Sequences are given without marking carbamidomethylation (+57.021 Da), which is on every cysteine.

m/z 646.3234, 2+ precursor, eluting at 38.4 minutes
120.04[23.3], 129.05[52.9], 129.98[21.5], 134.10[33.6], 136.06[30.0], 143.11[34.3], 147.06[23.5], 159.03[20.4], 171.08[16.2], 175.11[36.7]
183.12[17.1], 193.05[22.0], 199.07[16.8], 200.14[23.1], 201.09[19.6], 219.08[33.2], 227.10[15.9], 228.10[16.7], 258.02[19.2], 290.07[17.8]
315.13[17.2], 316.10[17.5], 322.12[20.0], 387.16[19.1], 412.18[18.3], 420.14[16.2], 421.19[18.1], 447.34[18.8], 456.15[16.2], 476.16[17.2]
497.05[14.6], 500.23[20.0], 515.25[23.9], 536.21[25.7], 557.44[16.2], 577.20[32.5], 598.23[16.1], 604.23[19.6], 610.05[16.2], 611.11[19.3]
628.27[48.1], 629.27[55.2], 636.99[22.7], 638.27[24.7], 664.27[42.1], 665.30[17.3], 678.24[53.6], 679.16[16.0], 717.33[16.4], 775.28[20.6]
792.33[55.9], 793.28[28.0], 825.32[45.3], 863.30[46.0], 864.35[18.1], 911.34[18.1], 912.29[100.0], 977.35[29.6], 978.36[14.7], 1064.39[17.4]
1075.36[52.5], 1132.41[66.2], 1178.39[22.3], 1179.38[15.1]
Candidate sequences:
* LGGSNAQQDVFR (secure, 99%)
Mods: none
Chemical formula: C54H86N18O19
Monoisotopic mass: 1290.6317 Da
Precursor mass error: +0.5 ppm
Matched intensity: 37%
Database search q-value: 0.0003
Protein: Tetratricopeptide repeat protein 38 (A0A913Y0Y2)
Position in protein: 405-416
Measured neutral mass: 1290.632 Da
Stretches of unproven order: none
Peaks accounted for:
| m/z | ion |
|---|---|
| 175.11 | y1 +R |
| 322.12 | y2 +F |
| 421.19 | y3 +V |
| 536.21 | y4 +D |
| 664.27 | y5 +Q |
| 792.33 | y6 +Q |
| 863.30 | y7 +A |
| 977.35 | y8 +N |
| 1064.39 | y9 +S |
| 1178.39 | y11 +GG |
| 171.08 | b2 +LG |
| 228.10 | b3 +G |
| 315.13 | b4 +S |
| 500.23 | b6 +NA |
| 628.27 | b7 +Q |
| 775.28 | y6-NH3 |
| 412.18 | b5-NH3 |
| 143.11 | a2 |
| 200.14 | a3 |
| 120.04 | immonium F |
| 665.30 | y5 iso1 |
| 793.28 | y6 iso1 |
| 864.35 | y7 iso1 |
| 978.36 | y8 iso1 |
| 1179.38 | y11 iso1 |

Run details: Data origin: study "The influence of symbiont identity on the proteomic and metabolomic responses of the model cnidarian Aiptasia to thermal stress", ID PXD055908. The sample is from Exaiptasia diaphana. The sample: material: host tissue fraction (symbionts removed). Digestion was done with trypsin. Instrument and fragmentation method: Orbitrap Fusion Lumos, HCD. MS2 resolution: low (0.5 m/z tolerance).